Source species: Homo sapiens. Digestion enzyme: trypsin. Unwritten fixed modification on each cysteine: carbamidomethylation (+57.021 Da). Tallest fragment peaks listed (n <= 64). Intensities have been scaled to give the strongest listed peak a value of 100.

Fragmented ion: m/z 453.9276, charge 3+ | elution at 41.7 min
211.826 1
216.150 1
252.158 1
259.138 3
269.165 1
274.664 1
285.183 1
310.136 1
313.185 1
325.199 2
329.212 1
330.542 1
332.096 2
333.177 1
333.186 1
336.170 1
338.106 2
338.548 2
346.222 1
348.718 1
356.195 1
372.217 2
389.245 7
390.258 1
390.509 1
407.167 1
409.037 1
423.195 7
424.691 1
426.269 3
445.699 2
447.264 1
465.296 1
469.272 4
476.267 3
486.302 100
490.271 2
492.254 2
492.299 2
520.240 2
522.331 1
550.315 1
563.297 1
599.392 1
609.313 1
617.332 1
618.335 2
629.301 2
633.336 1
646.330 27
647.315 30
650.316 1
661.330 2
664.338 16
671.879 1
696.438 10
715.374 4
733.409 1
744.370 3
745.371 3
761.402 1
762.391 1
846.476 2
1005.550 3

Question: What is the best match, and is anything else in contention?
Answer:
  QILHGDPLPLTR, probability 99%

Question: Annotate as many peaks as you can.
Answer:
259.138 → y2-NH3
348.718 → y6^2
372.217 → y3-NH3
389.245 → y3
407.167 → internal HGDP
423.195 → internal LHGD
469.272 → y4-NH3
486.302 → y4
492.299 → b4
522.331 → internal PLPLT
599.392 → y5
646.330 → b6-H2O
647.315 → b6-NH3
664.338 → b6
696.438 → y6
744.370 → b7-NH3
761.402 → b7
1005.550 → y9

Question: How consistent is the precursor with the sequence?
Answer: The m/z should be 453.9296 in theory, so the error is -4.5 ppm.